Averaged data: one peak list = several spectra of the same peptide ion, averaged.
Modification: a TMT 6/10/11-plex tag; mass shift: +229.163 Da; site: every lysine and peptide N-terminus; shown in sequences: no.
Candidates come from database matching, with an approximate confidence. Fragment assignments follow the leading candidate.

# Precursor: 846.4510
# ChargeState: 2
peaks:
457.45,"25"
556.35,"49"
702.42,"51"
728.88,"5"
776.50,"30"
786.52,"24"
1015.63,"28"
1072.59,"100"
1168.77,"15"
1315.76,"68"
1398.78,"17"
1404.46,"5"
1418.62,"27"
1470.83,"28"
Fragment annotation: 1072.59 is y11; 1315.76 is y14; 702.42 is y7; 776.50 is b6; 1015.63 is y10; 1418.62 is b13; 786.52 is y8-NH3
Suggested sequence: M[Oxidation]GSVGVLTGGQGEVR
Est. probability: 0.90
Chemical formula: C67[13C]4H123N20[15N]O24S; Matched intensity: 70%; Order not fixed by the main ion series: G2-V4, L7-T8, G9-E13, V14-R15

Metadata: The sample under study is from Zea mays. Peptide fragmentation: CID. The fragment scans are low resolution (about ±0.5 m/z).